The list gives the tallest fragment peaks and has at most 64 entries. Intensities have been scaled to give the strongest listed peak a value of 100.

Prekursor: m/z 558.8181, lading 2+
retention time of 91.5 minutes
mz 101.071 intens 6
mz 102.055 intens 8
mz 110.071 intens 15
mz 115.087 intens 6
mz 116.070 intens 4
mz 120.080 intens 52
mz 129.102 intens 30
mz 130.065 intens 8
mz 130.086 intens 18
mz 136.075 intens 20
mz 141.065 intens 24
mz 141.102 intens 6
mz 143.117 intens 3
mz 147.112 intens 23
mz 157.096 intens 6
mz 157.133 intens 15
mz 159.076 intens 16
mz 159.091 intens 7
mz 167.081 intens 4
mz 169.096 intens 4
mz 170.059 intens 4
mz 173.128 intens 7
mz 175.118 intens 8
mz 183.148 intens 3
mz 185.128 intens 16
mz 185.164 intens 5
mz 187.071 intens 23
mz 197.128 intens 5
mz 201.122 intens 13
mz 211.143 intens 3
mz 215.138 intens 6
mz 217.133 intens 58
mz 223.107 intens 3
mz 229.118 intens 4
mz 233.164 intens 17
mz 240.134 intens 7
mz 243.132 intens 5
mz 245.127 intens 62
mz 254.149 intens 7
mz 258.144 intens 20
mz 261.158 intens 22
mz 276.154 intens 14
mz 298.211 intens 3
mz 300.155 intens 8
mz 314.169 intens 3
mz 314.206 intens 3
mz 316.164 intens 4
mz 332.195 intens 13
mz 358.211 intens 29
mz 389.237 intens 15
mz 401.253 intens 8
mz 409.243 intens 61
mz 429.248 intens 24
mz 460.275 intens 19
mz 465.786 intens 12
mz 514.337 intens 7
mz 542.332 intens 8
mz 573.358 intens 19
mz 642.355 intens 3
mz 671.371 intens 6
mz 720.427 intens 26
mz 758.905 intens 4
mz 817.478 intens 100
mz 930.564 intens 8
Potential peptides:
#1 ADLPFLALEK: 0.99
Modified residues: none
Formula: C53H85N11O15
Error: -0.9 ppm
From protein: Adenylosuccinate lyase (bma-adsl-1, A0A0I9N4H5)
Position in protein: 375-384
Peptide ends: one end was not made by the enzyme
Identified fragments: y7 at 817.478 | PF internal at 245.127 | y7^2 at 409.243 | PF-28 internal at 217.133 | immonium F at 120.080 | y1-18 at 129.102 | LPF internal at 358.211 | y6 at 720.427 | PFLA internal at 429.248 | b2 at 187.071 | y1 at 147.112 | FL internal at 261.158 | y2-18 at 258.144 | y5 at 573.358 | y4 at 460.275 | y1-17 at 130.086 | FL-28 internal at 233.164 | LA internal at 185.128 | a2 at 159.076 | LA-28 internal at 157.133 | y3 at 389.237 | y2 at 276.154 | DL-28 internal at 201.122 | FLA internal at 332.195 | y8^2 at 465.786 | PFLAL internal at 542.332 | y8 at 930.564 | b3 at 300.155 | immonium E at 102.055 | PFLALE internal at 671.371 | LE-28 internal at 215.138 | LE internal at 243.132 | DL internal at 229.118 | ALE internal at 314.169 | LAL internal at 298.211 | LP-28 internal at 183.148 | LP internal at 211.143

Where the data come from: Material from Brugia malayi was analysed. Conditions of this sample: material: microfilariae; time: microfilariae; treatment: PNGase F deglycosylation in 18O water; extract: total tryptic peptides (no enrichment). The digest was prepared with trypsin. The instrument was Q Exactive, and the fragmentation method was HCD.